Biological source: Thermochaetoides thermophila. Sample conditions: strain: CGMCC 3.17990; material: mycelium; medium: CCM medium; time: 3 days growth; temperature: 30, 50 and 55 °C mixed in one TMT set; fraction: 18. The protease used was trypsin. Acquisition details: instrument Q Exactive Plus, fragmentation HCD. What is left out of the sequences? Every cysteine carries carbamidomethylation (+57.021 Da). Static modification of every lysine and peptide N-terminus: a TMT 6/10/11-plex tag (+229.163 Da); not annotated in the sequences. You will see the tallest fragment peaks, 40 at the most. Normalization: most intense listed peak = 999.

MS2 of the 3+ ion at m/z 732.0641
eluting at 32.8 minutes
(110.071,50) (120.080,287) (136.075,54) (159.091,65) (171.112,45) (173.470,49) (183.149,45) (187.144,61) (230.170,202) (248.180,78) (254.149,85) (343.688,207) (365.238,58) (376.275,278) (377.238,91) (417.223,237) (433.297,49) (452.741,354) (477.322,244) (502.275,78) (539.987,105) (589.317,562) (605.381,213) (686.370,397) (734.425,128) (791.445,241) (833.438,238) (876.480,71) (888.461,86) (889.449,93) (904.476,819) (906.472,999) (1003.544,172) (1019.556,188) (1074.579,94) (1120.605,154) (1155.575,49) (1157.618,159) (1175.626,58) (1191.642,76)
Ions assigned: 120.080 immonium F, 171.112 AV internal, 230.170 intact tag, 376.275 y1, 377.238 b1, 477.322 y2, 589.317 b3, 605.381 y3, 686.370 b4, 734.425 y4, 791.445 y5, 833.438 b5, 876.480 a6, 888.461 y6-18, 889.449 y6-17, 904.476 b6, 906.472 y6, 1003.544 b7, 1019.556 y7, 1074.579 b8, 1120.605 y8, 1157.618 b9-18, 1175.626 b9, 1191.642 y9
Leading candidate: FPDPFAVATIN[Deamidated]GEQTK
Probability: 99%
Theoretical neutral mass: 2193.1723 Da
Precursor mass error: -0.8 ppm
Share of listed intensity explained: 78%
Backbone bonds with an ion: 14 of 15
From protein: E3 ubiquitin-protein ligase RSP5 (RSP5, G0S9J5)
Residues: 34-49
Order not shown by the fragments: P2-D3